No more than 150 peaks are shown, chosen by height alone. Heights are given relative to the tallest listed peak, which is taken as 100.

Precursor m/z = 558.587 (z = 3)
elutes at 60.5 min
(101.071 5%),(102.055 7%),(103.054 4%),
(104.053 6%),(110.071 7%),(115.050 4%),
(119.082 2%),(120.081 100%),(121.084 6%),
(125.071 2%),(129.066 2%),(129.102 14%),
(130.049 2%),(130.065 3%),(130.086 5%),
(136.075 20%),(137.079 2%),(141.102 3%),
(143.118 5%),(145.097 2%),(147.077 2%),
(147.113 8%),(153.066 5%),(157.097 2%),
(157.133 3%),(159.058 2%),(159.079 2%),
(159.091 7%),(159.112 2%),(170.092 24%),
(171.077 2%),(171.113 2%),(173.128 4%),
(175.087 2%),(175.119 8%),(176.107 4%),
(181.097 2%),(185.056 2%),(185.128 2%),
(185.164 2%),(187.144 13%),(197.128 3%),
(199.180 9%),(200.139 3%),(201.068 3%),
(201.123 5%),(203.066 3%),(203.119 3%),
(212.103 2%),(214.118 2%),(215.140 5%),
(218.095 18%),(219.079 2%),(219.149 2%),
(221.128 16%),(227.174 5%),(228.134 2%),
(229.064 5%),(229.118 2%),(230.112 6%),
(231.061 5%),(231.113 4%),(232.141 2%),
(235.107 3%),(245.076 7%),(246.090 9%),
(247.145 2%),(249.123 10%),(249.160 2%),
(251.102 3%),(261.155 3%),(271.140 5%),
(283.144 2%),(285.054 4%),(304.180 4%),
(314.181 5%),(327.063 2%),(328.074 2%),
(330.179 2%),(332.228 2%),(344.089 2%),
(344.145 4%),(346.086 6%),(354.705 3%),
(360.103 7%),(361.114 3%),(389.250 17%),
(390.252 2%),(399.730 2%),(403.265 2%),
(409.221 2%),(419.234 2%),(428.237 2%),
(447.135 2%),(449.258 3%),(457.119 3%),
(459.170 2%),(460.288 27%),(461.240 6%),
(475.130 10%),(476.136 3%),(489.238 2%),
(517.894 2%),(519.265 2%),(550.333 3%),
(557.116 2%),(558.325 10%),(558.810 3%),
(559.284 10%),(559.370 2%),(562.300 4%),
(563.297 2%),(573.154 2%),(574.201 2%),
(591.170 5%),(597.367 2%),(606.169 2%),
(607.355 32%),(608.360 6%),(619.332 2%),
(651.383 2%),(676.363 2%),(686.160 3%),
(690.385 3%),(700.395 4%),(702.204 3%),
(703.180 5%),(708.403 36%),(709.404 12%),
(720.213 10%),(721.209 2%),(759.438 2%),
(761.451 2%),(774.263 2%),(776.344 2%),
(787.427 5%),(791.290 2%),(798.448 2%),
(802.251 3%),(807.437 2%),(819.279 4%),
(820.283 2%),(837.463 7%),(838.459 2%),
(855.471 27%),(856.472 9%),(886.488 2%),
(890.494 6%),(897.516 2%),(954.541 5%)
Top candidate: NMDDDEVFTFAK[GG]K
Chance of being right: 99%
Molecular formula: C72H108N18O26S | Bonds covered: 10 of 12 | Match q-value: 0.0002 | Stretches of unproven order: N1-M2
Matched peaks:
immonium E 102.055
immonium M 104.053
immonium F 120.081
immonium F M+1 121.084
y1-H2O 129.102
y1-NH3 130.086
y1 147.113
internal EV-CO 201.123
internal DD-CO 203.066
a2 218.095
internal VF-CO 219.149
internal FT-CO 221.128
b2-NH3 229.064
internal EV 229.118
internal DD 231.061
internal FT-H2O 231.113
internal DE 245.076
b2 246.090
internal VF 247.145
internal FT 249.123
y4 2+ 304.180
internal AK[GG] 314.181
b3-NH3 344.089
internal DEV 344.145
internal DDD 346.086
y5 2+ 354.705
internal DDE 360.103
b3 361.114
y2 389.250
y2 M+1 390.252
y6-H2O 2+ 419.234
y6 2+ 428.237
internal DDEV 459.170
y3 460.288
internal DDDE 475.130
internal DDDE M+1 476.136
internal TFAK[GG] 562.300
b5 591.170
y4 607.355
y4 M+1 608.360
y5-H2O 690.385
b6-H2O 702.204
b6-NH3 703.180
y5 708.403
y5 M+1 709.404
b6 720.213
a7 791.290
b7-NH3 802.251
b7 819.279
b7 M+1 820.283
y6-H2O 837.463
y6-H2O M+1 838.459
y6 855.471
y6 M+1 856.472
y7 954.541

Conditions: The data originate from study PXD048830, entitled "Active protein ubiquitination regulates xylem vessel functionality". The sample originates from Arabidopsis thaliana. Conditions of this sample: material: seedling; treatment: dexamethasone (DEX); dose: 10 uM; time: 6 h; medium: Murashige and Skoog medium; extract: ubiquitin remnant (K-ε-GG) peptide immunoprecipitation. The peptides result from digestion with trypsin. How were the spectra acquired? On Q Exactive Plus, using HCD.